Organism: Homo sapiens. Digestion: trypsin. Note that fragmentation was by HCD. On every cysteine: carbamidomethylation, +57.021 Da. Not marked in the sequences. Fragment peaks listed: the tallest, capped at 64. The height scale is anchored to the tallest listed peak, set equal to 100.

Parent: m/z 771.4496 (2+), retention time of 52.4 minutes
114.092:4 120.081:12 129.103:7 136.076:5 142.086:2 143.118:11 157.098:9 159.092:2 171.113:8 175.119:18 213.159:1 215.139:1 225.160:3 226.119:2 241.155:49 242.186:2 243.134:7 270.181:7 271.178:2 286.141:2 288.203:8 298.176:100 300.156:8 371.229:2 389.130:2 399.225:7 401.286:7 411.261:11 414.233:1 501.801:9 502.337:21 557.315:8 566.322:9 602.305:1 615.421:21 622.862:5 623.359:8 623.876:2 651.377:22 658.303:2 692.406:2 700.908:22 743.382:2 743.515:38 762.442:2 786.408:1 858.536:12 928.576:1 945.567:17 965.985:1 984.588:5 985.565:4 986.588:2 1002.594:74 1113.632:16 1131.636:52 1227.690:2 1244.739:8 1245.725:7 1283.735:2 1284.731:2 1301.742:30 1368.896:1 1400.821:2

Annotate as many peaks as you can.
175.119 -> y(1), 288.203 -> y(2), 401.286 -> y(3), 502.337 -> y(4), 615.421 -> y(5), 743.515 -> y(6), 858.536 -> y(7), 945.567 -> y(8), 1002.594 -> y(9), 501.801 -> y(9)^2+, 1131.636 -> y(10), 566.322 -> y(10)^2+, 622.862 -> y(11)^2+, 1301.742 -> y(12), 651.377 -> y(12)^2+, 1400.821 -> y(13), 700.908 -> y(13)^2+, 142.086 -> b(1), 241.155 -> b(2), 298.176 -> b(3), 411.261 -> b(4), 271.178 -> y(2)-17, 984.588 -> y(9)-18, 985.565 -> y(9)-17, 1113.632 -> y(10)-18, 557.315 -> y(10)-18^2+, 1227.690 -> y(11)-17, 1283.735 -> y(12)-18, 114.092 -> a(1), 213.159 -> a(2), 270.181 -> a(3), 762.442 -> parent-18^2+, 129.103 -> int(VG-28), 143.118 -> int(GL-28), 157.098 -> int(VG), 171.113 -> int(GL), 215.139 -> int(LT), 242.186 -> int(KL), 243.134 -> int(LE), 300.156 -> int(GLE), 389.130 -> int(EGSD), 399.225 -> int(VGLE), 623.359 -> y(11)^2+ isotope, 1284.731 -> y(12)-18 isotope

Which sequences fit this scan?
(ac)-VVGLEGSDKLTILR
How sure: 99%
Competing matches: n/a

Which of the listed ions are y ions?
y1, y2, y3, y4, y5, y6, y7, y8, y9, y10, y11, y12 and y13.

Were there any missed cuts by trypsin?
The sequence shows 1: after K9.

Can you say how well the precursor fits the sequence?
The deviation from the calculated m/z of 771.4485 is +1.4 ppm.

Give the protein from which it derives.
Ficolin-1 (FCN1, O00602), residues 38 to 51.